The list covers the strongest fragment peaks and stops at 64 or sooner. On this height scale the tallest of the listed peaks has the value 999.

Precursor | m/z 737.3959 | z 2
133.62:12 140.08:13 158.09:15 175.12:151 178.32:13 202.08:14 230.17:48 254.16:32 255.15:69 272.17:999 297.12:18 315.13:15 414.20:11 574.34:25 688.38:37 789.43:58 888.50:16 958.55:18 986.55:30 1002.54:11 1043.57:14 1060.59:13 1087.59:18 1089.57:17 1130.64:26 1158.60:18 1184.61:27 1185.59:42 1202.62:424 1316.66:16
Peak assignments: 158.09 [y1-NH3]; 175.12 [y1]; 202.08 [int. SN]; 230.17 [intact tag]; 254.16 [y2-H2O]; 255.15 [y2-NH3]; 272.17 [y2]; 297.12 [b3-H2O]; 315.13 [b3]; 414.20 [b4]; 574.34 [int. K(+229.16)TD]; 688.38 [int. NK(+229.16)TD]; 958.55 [a7]; 986.55 [b7]; 1043.57 [y7-NH3]; 1060.59 [y7]; 1087.59 [b8]; 1184.61 [b9-H2O]; 1185.59 [b9-NH3]; 1202.62 [b9]
Best hit: (+42.01)-ASNVTNK(+229.16)TDPR
Probability: 0.99
PTMs: acetylation on the N-terminus and a TMT 6/10/11-plex tag on K7
Monoisotopic mass: 1472.7786 Da
Explained intensity: 91%
Backbone bonds with an ion: 6 of 10
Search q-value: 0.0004
Organism: Homo sapiens
Observed mass: 1472.777 Da

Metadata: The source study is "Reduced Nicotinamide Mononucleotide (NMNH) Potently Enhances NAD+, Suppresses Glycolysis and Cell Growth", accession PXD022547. The sample under study is from Homo sapiens. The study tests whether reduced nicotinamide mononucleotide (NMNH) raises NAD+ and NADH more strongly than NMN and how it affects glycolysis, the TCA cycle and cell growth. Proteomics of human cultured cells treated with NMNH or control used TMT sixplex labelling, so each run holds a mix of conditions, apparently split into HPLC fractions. Sample details: material: cultured cells. Proteins were proteolysed with trypsin. The instrument in this experiment was Orbitrap Fusion Lumos; ions were fragmented by HCD.